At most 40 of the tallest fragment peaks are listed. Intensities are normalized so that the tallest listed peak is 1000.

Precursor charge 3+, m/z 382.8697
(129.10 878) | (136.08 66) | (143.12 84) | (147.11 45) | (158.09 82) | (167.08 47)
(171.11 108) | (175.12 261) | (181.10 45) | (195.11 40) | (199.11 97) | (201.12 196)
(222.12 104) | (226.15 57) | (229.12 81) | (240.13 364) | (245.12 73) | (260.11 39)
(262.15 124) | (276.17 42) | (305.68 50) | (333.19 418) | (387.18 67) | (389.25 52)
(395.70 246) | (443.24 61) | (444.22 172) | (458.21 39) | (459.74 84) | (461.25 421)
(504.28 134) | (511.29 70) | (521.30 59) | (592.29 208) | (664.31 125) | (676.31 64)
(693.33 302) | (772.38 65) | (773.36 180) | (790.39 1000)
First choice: VEKPTMQASR
Estimated probability: 0.99
Calculated monoisotopic mass: 1145.5863 Da
Share of listed intensity explained: 69%
Backbone bonds with an ion: 8 of 9
Peak annotations:
158.09 y1-NH3
171.11 int. PT-CO
175.12 y1
181.10 int. PT-H2O
199.11 int. PT
201.12 a2
222.12 y4-H2O^2
226.15 int. KP
229.12 b2
245.12 y2-NH3
260.11 int. MQ
262.15 y2
333.19 y3
387.18 y7-NH3^2
395.70 y7^2
443.24 y4-H2O
444.22 y4-NH3
458.21 int. PTMQ
459.74 y8^2
461.25 y4
592.29 y5
676.31 y6-NH3
693.33 y6
772.38 y7-H2O
773.36 y7-NH3
790.39 y7

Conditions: The origin of the sample is Homo sapiens. Sample details: clinical group: histologically normal; time: adult; material: prostate; extract: basic reversed-phase peptide fractionation; method: basic reversed-phase fractionation, LTQ Orbitrap Elite; fraction: 17. Protease: trypsin. The method of fragmentation was HCD.